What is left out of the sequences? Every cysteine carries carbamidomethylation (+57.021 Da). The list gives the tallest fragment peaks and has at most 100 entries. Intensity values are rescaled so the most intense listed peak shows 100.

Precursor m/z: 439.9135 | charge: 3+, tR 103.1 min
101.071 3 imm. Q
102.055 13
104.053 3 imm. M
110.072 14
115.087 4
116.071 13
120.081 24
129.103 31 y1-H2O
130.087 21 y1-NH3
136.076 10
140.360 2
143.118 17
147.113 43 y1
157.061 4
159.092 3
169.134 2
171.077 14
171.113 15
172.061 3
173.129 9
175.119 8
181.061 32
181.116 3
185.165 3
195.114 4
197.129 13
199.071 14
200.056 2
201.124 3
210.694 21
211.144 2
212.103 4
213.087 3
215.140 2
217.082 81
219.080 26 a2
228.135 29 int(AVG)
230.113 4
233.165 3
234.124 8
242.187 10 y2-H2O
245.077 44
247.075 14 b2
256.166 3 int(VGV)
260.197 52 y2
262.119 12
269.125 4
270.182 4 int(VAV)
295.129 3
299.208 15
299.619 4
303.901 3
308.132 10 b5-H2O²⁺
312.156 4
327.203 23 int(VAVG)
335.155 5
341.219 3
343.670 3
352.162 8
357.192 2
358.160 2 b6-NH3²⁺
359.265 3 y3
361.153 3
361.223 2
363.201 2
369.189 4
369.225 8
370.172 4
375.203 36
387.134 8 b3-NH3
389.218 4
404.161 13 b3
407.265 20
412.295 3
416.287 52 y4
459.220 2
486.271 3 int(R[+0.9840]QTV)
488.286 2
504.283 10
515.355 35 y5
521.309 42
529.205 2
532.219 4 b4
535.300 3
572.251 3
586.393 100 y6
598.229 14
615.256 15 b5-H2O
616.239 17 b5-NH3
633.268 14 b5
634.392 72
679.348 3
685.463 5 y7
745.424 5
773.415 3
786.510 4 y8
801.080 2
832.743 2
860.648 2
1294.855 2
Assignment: DMR[+0.9840]QTVAVGVIK
Confidence in the match: 80%
Not ruled out: DMRQ[+0.9840]TVAVGVIK [15%]
Same sequence; the site is what is uncertain.
Observed mass: 1316.719 Da

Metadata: Organism of origin: Homo sapiens. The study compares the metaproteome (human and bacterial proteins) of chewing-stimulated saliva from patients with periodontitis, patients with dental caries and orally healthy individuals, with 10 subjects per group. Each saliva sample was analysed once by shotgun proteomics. Sample conditions: material: stimulated saliva; extract: LysC and trypsin digest; method: nano-LC C18 reversed phase, Q Exactive HF, top12 DDA HCD. Peptides were generated by digestion with trypsin. Fragmented using HCD.